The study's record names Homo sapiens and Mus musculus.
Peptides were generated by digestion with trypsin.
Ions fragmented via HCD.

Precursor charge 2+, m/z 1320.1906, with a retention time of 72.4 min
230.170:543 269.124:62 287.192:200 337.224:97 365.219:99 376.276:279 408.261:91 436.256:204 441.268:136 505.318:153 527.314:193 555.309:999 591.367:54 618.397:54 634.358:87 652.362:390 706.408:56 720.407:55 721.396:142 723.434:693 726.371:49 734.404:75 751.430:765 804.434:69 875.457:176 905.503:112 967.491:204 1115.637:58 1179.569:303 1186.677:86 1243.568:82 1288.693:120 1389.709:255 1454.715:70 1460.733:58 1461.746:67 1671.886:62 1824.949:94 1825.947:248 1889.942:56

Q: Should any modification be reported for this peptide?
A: Yes (a TMT 6/10/11-plex tag on the N-terminus, oxidation on M17 and a TMT 6/10/11-plex tag on K21).

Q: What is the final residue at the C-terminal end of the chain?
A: Lysine, K.

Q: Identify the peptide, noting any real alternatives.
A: [+229.1629]-GPGNPVPGPLAPLPDYM[+15.9949]SEEK[+229.1629] - 99%

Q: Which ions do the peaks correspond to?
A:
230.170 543 whole tag
269.124 62 int PGN
287.192 200 b1
337.224 97 ?
365.219 99 int PGPL
376.276 279 y1
408.261 91 ?
436.256 204 int PGPLA
441.268 136 b3
505.318 153 y2
527.314 193 a4
555.309 999 b4
591.367 54 ?
618.397 54 ?
634.358 87 y3
652.362 390 b5
706.408 56 ?
720.407 55 ?
721.396 142 y4
723.434 693 a6
726.371 49 ?
734.404 75 b6-17
751.430 765 b6
804.434 69 y5-64
875.457 176 ?
905.503 112 b8
967.491 204 y6-64
1115.637 58 b10
1179.569 303 y8-64
1186.677 86 b11
1243.568 82 y8
1288.693 120 ?
1389.709 255 y10-64
1454.715 70 ?
1460.733 58 ?
1461.746 67 ?
1671.886 62 ?
1824.949 94 y15-64
1825.947 248 ?
1889.942 56 ?

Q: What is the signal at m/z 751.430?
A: m/z 751.430 corresponds to b6, i.e. the first 6 residues (GPGNPV), charge 1+.

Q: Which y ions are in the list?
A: y1, y2, y3, y4 and y8.

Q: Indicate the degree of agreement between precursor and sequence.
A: By calculation the m/z is 1320.1932, which means an error of -2.0 ppm.